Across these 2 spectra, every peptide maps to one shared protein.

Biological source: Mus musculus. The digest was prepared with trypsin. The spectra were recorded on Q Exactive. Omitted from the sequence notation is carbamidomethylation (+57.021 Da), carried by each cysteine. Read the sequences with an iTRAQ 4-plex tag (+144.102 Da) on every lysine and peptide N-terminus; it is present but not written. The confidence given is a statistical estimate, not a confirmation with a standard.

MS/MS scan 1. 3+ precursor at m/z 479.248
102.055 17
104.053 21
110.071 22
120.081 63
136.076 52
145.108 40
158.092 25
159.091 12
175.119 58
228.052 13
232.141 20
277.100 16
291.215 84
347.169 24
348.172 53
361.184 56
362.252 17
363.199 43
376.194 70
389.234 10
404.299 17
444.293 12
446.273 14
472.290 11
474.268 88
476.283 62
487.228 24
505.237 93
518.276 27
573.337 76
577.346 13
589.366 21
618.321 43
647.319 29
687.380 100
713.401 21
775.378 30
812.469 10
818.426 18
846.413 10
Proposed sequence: SEIVNMLEGSGR
Assignment confidence: 0.99
Lower-ranked matches: -
Assigned peaks:
102.06 Imm-E
104.05 Imm-M
145.11 tag ion
158.09 y1-NH3
175.12 y1
232.14 b1
361.18 b2
376.19 y4
446.27 a3
474.27 b3
487.23 y5-H2O
505.24 y5
573.34 b4
618.32 y6
687.38 b5
818.43 b6

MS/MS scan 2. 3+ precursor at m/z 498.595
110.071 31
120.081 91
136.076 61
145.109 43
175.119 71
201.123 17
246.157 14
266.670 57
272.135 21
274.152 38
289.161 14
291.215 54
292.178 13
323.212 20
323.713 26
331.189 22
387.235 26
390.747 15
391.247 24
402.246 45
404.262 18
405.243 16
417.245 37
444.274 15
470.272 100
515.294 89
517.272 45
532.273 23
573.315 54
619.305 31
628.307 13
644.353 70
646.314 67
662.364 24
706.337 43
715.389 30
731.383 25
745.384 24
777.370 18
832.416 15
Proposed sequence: ELQFSVEDINR
Assignment confidence: 0.99
Lower-ranked matches: -
Assigned peaks:
120.08 Imm-F
145.11 tag ion
175.12 y1
246.16 a1
272.14 y2-NH3
274.15 b1
289.16 y2
387.24 b2
402.25 y3
515.29 b3
517.27 y4
628.31 y5-H2O
644.35 b4-H2O
646.31 y5
662.36 b4
731.38 b5-H2O
745.38 y6
832.42 y7

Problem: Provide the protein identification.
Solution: Ankyrin-1 (Ank1, Q02357).